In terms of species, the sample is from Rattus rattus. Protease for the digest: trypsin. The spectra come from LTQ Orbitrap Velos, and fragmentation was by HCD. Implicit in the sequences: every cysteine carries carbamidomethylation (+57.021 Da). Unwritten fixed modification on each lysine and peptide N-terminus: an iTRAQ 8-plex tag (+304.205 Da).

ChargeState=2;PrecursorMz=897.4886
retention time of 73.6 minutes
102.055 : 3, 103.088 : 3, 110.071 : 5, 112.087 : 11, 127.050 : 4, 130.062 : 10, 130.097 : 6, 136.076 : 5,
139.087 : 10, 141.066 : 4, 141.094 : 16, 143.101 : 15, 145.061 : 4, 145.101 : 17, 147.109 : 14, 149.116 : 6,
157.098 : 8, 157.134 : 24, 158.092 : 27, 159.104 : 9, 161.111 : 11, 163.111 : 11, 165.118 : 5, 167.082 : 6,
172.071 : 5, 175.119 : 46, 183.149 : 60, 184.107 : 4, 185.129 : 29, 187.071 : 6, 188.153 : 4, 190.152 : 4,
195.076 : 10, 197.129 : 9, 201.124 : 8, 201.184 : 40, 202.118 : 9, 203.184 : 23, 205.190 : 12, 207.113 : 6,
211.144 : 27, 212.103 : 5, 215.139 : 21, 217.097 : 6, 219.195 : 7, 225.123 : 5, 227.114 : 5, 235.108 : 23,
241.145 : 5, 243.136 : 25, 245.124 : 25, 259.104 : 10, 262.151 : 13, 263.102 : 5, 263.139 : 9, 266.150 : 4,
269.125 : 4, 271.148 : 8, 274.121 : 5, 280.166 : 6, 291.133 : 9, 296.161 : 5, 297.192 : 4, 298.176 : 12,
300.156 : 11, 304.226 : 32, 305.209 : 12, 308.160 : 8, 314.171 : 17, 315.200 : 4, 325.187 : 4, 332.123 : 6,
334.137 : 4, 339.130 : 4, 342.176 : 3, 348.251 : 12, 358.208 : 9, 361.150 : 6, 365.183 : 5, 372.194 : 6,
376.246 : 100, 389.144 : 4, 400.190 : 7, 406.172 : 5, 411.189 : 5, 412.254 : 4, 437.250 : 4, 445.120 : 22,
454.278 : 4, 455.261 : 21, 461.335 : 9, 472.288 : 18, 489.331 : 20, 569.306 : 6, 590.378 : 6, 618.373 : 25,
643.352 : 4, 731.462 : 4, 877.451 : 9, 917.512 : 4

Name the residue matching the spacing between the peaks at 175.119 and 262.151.
The match is serine (S): gap 87.032, residue mass 87.032.

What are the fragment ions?
175.119 y1 +R | 262.151 y2 +S | 472.288 y4 +PL | 643.352 y6 +GN | 877.451 y8 +FS | 376.246 b1 +A | 489.331 b2 +L | 618.373 b3 +E | 731.462 b4 +I | 917.512 b6 +AD | 158.092 y1-NH3 | 245.124 y2-NH3 | 358.208 y3-NH3 | 454.278 y4-H2O | 455.261 y4-NH3 | 569.306 y5-NH3 | 348.251 a1 | 461.335 a2 | 590.378 a3 | 259.104 SGN internal | 269.125 GNP internal | 280.166 PLS-H2O internal | 296.161 EIA-H2O internal | 298.176 PLS internal | 300.156 IAD internal | 314.171 EIA internal | 325.187 NPL internal | 334.137 ADF internal | 406.172 FSGN internal | 102.055 Imm-E | 112.087 Imm-R-NH3 | 305.209 tag ion

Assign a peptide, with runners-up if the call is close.
- ALEIADFSGNPLSR | 0.99

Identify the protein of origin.
Scribble planar cell polarity protein (Scrib, A0ABK0LKA1, Rattus norvegicus), residues 106 to 119 (shared; other genes: 1).

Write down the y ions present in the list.
y1, y2, y4, y6 and y8.

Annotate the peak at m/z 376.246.
For m/z 376.246, the assignment is b1: the first residue (A), charge 1+.